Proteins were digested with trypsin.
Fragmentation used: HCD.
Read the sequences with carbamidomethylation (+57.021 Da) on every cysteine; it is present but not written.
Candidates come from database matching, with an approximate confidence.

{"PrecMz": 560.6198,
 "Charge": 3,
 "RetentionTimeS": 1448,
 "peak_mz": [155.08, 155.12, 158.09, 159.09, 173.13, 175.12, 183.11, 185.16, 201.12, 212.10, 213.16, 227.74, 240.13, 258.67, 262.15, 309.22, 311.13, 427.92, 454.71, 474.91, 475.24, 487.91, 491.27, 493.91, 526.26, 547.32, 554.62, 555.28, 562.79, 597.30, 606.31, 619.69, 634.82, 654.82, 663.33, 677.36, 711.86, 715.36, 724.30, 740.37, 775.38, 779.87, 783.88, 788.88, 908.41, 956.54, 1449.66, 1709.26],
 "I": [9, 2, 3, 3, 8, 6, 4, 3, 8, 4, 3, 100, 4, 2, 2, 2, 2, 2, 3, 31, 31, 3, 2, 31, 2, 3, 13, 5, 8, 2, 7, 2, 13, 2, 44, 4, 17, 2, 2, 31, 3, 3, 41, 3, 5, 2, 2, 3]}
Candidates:
1. LSGPGGSGSFRSQSLSR | confident, 99%
PTMs: none; Monoisotopic mass: 1678.8387 Da; Share of listed intensity explained: 66%; Cleavages seen: 10 of 16; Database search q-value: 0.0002
Ion assignments: 175.12: y1; 262.15: y2; 677.36: y6; 562.79: y10(2+); 606.31: y11(2+); 634.82: y12(2+); 663.33: y13(2+); 711.86: y14(2+); 474.91: y14(3+); 740.37: y15(2+); 493.91: y15(3+); 783.88: y16(2+); 201.12: b2; 158.09: y1-NH3; 597.30: y11-H2O(2+); 654.82: y13-NH3(2+); 183.11: b2-H2O; 240.13: b3-H2O; 173.13: a2; 554.62: parent-H2O(3+); 155.08: internal GP; 212.10: internal GPG; 475.24: y14(3+) M+1